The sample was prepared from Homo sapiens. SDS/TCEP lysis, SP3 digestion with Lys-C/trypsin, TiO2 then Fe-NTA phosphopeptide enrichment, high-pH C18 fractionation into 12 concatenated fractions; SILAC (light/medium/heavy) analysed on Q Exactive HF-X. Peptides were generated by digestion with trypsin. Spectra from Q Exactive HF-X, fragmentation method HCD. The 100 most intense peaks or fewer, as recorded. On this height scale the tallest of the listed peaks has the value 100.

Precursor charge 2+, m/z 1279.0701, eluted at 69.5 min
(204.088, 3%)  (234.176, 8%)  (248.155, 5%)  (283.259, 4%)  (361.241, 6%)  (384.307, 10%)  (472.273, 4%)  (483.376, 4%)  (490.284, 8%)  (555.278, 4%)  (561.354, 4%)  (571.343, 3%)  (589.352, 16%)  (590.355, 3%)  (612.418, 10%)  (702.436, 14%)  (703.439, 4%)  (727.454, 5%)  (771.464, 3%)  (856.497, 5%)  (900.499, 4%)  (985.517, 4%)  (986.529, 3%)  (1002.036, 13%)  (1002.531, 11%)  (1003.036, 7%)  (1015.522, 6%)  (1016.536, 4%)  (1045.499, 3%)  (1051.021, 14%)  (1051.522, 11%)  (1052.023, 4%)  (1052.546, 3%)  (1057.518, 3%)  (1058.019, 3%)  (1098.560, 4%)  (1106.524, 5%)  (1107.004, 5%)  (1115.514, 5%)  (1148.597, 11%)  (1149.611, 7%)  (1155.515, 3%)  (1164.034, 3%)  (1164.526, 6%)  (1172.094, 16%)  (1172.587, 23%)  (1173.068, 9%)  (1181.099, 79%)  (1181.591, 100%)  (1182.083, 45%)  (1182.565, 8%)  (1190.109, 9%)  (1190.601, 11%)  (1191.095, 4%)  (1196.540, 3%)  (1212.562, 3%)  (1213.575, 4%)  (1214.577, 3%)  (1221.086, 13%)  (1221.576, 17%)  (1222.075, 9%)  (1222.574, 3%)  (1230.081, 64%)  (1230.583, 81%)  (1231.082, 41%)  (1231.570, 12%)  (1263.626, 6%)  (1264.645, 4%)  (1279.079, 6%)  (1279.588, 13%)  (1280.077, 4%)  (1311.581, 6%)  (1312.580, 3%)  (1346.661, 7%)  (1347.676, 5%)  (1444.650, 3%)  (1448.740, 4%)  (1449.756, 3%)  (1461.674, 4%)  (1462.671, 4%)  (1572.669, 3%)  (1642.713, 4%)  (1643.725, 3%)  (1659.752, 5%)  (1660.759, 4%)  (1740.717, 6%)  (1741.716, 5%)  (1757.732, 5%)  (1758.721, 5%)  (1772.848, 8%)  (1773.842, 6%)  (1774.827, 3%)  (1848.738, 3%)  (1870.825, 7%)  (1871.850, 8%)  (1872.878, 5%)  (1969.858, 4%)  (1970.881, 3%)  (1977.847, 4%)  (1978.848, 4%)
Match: K[Label:2H(4)]DIEVLS[Phospho]EDT[Phospho]DYEEDEVTK[Label:2H(4)]K[Label:2H(4)]
Estimated probability: 99%
Modifications: a SILAC label on K1, phosphorylation on S7, phosphorylation on T10, a SILAC label on K19 and a SILAC label on K20
Theoretical neutral mass: 2556.1198 Da
Precursor mass error: +2.3 ppm
Share of listed intensity explained: 42%
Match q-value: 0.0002
Organism: Homo sapiens
Order taken from the database: K1-D2, S7-D9, Y12-E13
Fragment assignments:
* 283.26 = y(2)+ +K[Label:2H(4)]K[Label:2H(4)]
* 384.31 = y(3)+ +T
* 483.38 = y(4)+ +V
* 612.42 = y(5)+ +E
* 727.45 = y(6)+ +D
* 856.50 = y(7)+ +E
* 1148.60 = y(9)+ +YE
* 1263.63 = y(10)+ +D
* 1444.65 = y(11)+ +T[Phospho]
* 1155.52 = y(18)++
* 248.16 = b(2)+ +K[Label:2H(4)]D
* 361.24 = b(3)+ +I
* 490.28 = b(4)+ +E
* 589.35 = b(5)+ +V
* 702.44 = b(6)+ +L
* 1346.66 = y(11)-H3PO4+
* 1461.67 = y(12)-H3PO4+
* 1757.73 = y(14)-H3PO4+
* 1870.83 = y(15)-H3PO4+
* 1106.52 = y(18)-H3PO4++
* 1164.03 = y(19)-H3PO4++
* 472.27 = b(4)-H2O+
* 571.34 = b(5)-H2O+
* 771.46 = b(7)-H3PO4+
* 900.50 = b(8)-H3PO4+
* 1015.52 = b(9)-H3PO4+
* 1196.54 = b(10)-H3PO4+
* 1311.58 = b(11)-H3PO4+
* 561.35 = a(5)+
* 1230.08 = parent-H3PO4++
* 1279.08 = parent++
* 234.18 = int(TK[Label:2H(4)])
* 590.36 = b(5)+ M+1
* 703.44 = b(6)+ M+1
* 1164.53 = y(19)-H3PO4++ M+1
* 1230.58 = parent-H3PO4++ M+1
* 1231.08 = parent-H3PO4++ M+2
* 1279.59 = parent++ M+1
* 1312.58 = b(11)-H3PO4+ M+1
* 1462.67 = y(12)-H3PO4+ M+1
* 1758.72 = y(14)-H3PO4+ M+1